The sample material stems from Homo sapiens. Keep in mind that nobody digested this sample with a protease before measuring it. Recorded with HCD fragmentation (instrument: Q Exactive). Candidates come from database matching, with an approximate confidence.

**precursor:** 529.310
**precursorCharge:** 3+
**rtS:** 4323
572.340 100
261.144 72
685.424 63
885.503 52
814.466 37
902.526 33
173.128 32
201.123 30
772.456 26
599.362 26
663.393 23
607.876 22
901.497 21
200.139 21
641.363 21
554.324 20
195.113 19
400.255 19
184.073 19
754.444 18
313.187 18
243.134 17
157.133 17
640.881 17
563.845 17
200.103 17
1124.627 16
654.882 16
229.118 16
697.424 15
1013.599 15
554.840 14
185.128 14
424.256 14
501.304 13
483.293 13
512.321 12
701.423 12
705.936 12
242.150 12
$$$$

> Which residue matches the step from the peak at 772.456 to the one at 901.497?
The match is glutamate (E): gap 129.041, residue mass 129.043.

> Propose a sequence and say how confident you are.
KASITALEAKIAQLE - 99%

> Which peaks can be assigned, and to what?
mz,ion
157.133,internal-AL-CO
173.128,internal-SI-CO
185.128,internal-AL
200.103,internal-AQ
200.139,b2
201.123,internal-SI
242.150,b5-H2O++
243.134,y2-H2O
261.144,y2
313.187,internal-IAQ
400.255,b4
483.293,b5-H2O
501.304,b5
554.324,b6-H2O
554.840,b11-H2O++
563.845,b11++
572.340,b6
599.362,b12++
654.882,b13-NH3++
663.393,b13++
685.424,b7
701.423,y6
754.444,y7-H2O
772.456,y7
814.466,b8
885.503,b9
901.497,y8
1013.599,b10

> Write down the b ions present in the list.
b2, b4, b5, b6, b7, b8, b9, b10, b11, b12 and b13.